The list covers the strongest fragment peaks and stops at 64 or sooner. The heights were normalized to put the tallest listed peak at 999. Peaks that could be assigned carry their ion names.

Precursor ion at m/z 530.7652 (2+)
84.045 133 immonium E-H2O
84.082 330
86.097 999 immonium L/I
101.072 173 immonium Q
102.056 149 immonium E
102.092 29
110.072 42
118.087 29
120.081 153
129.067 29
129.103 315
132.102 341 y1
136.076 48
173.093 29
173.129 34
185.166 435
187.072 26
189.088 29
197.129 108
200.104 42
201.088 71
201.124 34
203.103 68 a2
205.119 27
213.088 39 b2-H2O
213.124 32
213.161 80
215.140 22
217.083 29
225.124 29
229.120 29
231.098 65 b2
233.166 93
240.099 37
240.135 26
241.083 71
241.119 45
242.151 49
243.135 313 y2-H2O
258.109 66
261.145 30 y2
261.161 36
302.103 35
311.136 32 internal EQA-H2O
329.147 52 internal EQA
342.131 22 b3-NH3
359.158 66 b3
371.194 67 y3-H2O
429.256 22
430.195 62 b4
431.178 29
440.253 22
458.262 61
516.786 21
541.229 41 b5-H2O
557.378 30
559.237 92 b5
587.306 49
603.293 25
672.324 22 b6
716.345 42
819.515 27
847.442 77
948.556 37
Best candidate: TEQAEIQEL
Confidence in the match: 0.99
Modifications: none
Elemental formula: C44H73N11O19
Matched intensity: 49%
Measured neutral mass: 1059.516 Da
Stretches of unproven order: T1-E2

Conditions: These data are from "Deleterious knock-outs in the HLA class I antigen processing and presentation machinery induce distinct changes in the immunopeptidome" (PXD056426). The sample analysed here came from Homo sapiens. The sample: strain: HAP1; material: cultured cells; extract: HLA class I immunopeptides (W6/32 immunoprecipitation). A protease was not used on the sample before the peptides were measured. Data were collected with HCD fragmentation on Q Exactive HF.